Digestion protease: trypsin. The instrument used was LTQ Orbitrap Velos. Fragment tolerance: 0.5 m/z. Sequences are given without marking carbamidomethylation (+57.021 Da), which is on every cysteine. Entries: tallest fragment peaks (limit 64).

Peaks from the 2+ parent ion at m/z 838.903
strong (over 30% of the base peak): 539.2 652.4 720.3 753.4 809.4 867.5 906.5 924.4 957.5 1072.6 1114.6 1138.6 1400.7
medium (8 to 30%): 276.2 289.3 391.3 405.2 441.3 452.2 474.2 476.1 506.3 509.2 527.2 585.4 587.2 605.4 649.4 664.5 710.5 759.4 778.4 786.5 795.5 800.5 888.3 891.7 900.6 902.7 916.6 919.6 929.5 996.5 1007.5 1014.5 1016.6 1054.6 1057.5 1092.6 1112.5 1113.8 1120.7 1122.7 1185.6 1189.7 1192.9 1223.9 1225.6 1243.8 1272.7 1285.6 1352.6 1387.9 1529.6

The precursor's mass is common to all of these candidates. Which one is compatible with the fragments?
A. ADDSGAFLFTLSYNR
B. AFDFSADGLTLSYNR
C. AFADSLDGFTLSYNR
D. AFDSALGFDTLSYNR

Option C, AFADSLDGFTLSYNR. b and y ions with a match: 10 for A, 8 for B, 17 for C and 12 for D.

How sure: 0.99
Fragment annotation:
y_2 +NR: 289.3
y_3 +Y: 452.2
y_4 +S: 539.2
y_5 +L: 652.4
y_6 +T: 753.4
y_7 +F: 900.6
y_8 +G: 957.5
y_9 +D: 1072.6
y_10 +L: 1185.6
y_11 +S: 1272.7
b_4: 405.2
b_6 +SL: 605.4
b_7 +D: 720.3
b_9 +GF: 924.4
b_11 +TL: 1138.6
b_12 +S: 1225.6
b_5-H2O: 474.2
b_8-H2O: 759.4
b_9-H2O: 906.5
b_10-H2O: 1007.5